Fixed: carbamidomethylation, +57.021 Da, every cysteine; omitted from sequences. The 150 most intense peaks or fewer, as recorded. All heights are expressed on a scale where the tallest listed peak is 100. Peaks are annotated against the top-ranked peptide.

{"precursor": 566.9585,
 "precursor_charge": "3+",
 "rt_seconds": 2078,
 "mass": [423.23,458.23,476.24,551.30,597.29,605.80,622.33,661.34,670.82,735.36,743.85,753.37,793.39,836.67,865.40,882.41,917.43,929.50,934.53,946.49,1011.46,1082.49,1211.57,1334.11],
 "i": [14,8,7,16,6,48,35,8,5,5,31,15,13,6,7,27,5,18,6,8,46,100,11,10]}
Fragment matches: y(3) at 423.23 | y(4) at 551.30 | y(5) at 622.33 | y(6) at 753.37 | y(7) at 882.41 | y(8) at 1011.46 | y(9) at 1082.49 | y(10)^2+ at 605.80 | y(12)^2+ at 743.85 | y(13)^2+ at 793.39 | b(8) at 946.49 | y(6)-18 at 735.36 | y(7)-17 at 865.40 | y(10)-17^2+ at 597.29
Shortlist:
- LVFEKAEEMAQTFR, 0.99
Modifications: none
Explained intensity: 82%

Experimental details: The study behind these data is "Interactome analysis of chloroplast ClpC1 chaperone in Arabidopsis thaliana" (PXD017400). Sample source (organism): Arabidopsis thaliana. Sample details: material: rosette leaf, StrepTactin affinity eluate. Digestion was done with trypsin. Instrument: Q Exactive.